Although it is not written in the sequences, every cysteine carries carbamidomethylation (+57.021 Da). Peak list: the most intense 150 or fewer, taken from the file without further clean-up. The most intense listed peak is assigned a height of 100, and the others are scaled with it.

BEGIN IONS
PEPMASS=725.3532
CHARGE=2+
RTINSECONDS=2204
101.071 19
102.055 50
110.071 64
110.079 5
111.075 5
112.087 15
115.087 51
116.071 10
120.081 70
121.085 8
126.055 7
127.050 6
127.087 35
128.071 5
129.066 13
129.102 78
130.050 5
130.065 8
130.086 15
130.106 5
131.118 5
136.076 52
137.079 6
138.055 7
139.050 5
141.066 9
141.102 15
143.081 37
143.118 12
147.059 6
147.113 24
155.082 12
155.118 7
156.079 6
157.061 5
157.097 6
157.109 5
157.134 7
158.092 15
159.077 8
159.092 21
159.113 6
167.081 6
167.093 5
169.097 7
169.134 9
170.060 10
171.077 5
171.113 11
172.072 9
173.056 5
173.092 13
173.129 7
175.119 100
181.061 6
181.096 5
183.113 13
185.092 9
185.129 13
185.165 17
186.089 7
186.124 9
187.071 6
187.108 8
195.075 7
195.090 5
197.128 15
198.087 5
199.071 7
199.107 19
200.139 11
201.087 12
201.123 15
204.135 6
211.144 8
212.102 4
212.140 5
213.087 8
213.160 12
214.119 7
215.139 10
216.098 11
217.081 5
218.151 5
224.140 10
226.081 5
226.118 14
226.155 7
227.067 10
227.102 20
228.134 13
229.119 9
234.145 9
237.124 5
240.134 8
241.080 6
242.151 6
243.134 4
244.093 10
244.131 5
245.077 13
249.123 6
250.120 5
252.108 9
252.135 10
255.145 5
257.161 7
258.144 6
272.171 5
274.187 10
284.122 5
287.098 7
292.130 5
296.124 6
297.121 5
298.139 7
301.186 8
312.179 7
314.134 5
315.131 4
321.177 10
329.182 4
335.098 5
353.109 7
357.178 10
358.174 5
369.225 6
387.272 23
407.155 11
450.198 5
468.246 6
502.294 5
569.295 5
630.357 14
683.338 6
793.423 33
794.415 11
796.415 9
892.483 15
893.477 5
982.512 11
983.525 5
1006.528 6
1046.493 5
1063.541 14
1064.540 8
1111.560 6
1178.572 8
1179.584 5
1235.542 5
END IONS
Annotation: 101.071: Q immonium, 102.055: E immonium, 112.087: R-NH3 immonium, 115.087: a2, 136.076: Y immonium, 137.079: Y immonium iso1, 143.081: b2, 157.109: y1-H2O, 158.092: y1-NH3, 175.119: y1, 244.131: a3, 257.161: y2-NH3, 274.187: y2, 287.098: int(DGN), 357.178: int(QDL), 387.272: y3, 407.155: int(YQD), 502.294: y4, 630.357: y5, 793.423: y6, 892.483: y7, 1006.528: y8, 1178.572: y10, 1179.584: y10 iso1
Top hit: AAEDGNVYQDLVR, probability 99%
Modifications: none
Monoisotopic mass: 1448.6896 Da
Precursor error: +1.6 ppm
Explained intensity: 29%
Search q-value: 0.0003
Precursor neutral mass: 1448.692 Da

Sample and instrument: Protease used: trypsin. Fragment ions were generated by HCD.